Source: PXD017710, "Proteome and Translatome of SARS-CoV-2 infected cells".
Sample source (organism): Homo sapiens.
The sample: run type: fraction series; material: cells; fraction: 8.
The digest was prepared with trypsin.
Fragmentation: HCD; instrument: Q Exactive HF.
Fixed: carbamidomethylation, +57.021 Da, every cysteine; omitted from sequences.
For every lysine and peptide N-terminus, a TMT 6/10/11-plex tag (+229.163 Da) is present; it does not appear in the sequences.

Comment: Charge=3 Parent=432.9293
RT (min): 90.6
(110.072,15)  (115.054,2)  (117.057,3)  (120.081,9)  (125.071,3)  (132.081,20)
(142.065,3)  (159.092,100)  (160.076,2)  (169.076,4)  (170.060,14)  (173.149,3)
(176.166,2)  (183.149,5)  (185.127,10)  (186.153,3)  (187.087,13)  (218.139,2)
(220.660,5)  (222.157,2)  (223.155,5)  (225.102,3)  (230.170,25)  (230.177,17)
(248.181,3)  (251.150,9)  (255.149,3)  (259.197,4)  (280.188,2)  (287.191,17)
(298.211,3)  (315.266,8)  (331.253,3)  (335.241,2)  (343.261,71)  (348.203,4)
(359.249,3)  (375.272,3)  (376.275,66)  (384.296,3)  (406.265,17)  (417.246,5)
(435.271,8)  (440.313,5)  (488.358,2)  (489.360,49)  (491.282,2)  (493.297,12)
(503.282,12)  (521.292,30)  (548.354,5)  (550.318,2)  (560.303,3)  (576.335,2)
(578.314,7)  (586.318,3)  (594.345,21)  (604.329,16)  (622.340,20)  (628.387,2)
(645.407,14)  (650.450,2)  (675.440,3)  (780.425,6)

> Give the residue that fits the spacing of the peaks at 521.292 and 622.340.
The separation is 101.048, consistent with threonine (T) at residue mass 101.048.

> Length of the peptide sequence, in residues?
It has 7 residues.

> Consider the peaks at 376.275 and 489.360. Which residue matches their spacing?
The residue matching the gap of 113.085 is leucine or isoleucine (L/I), residue mass 113.084.

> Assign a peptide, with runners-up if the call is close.
GFSTWLK
Estimated probability: 95%
Lower-ranked matches: -

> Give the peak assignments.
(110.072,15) [?]  (115.054,2) [?]  (117.057,3) [?]  (120.081,9) [F immonium]  (125.071,3) [?]  (132.081,20) [?]
(142.065,3) [?]  (159.092,100) [W immonium]  (160.076,2) [?]  (169.076,4) [?]  (170.060,14) [?]  (173.149,3) [?]
(176.166,2) [?]  (183.149,5) [?]  (185.127,10) [?]  (186.153,3) [?]  (187.087,13) [?]  (218.139,2) [?]
(220.660,5) [?]  (222.157,2) [?]  (223.155,5) [?]  (225.102,3) [?]  (230.170,25) [whole tag]  (230.177,17) [?]
(248.181,3) [?]  (251.150,9) [?]  (255.149,3) [?]  (259.197,4) [a1]  (280.188,2) [?]  (287.191,17) [b1]
(298.211,3) [?]  (315.266,8) [?]  (331.253,3) [?]  (335.241,2) [?]  (343.261,71) [?]  (348.203,4) [?]
(359.249,3) [y1-NH3]  (375.272,3) [?]  (376.275,66) [y1]  (384.296,3) [?]  (406.265,17) [a2]  (417.246,5) [?]
(435.271,8) [?]  (440.313,5) [?]  (488.358,2) [?]  (489.360,49) [y2]  (491.282,2) [?]  (493.297,12) [a3]
(503.282,12) [b3-H2O]  (521.292,30) [b3]  (548.354,5) [?]  (550.318,2) [?]  (560.303,3) [?]  (576.335,2) [?]
(578.314,7) [?]  (586.318,3) [?]  (594.345,21) [a4]  (604.329,16) [b4-H2O]  (622.340,20) [b4]  (628.387,2) [?]
(645.407,14) [?]  (650.450,2) [?]  (675.440,3) [y3]  (780.425,6) [?]

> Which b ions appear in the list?
b1, b3 and b4.